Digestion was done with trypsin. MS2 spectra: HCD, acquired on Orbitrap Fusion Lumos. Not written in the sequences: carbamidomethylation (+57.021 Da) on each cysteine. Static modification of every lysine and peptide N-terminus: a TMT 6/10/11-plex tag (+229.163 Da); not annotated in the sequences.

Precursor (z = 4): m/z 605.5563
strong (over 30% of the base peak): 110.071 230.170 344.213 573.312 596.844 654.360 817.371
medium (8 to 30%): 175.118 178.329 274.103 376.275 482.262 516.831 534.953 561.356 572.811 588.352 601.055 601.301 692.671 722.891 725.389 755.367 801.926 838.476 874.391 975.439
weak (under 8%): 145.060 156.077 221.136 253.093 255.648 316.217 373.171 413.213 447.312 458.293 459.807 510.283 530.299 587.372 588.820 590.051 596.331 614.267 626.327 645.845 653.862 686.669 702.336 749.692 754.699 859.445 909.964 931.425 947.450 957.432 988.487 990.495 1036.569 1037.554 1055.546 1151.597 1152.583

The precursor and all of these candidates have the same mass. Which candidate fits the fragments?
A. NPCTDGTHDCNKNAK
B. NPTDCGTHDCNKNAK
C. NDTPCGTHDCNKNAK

The answer is A. Per candidate, the matched b and y ions number 20 for A, 17 for B and 17 for C.

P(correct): 99%
Matched peaks:
y1 376.275
y2 447.312
y3 561.356
y4^2+ 459.807
y5^2+ 516.831
y6^2+ 596.844
y7^2+ 654.360
y8^2+ 722.891
y8^3+ 482.262
y10^2+ 801.926
y10^3+ 534.953
y11^2+ 859.445
y12^2+ 909.964
y14^3+ 692.671
b1 344.213
b3 601.301
b5 817.371
b6 874.391
b7 975.439
b9^2+ 614.267
y7-17^2+ 645.845
b7-18 957.432
a1 316.217
a7 947.450
precursor-18^4+ 601.055
int HD 253.093
int TDG 274.103
imm. H 110.071
whole tag 230.170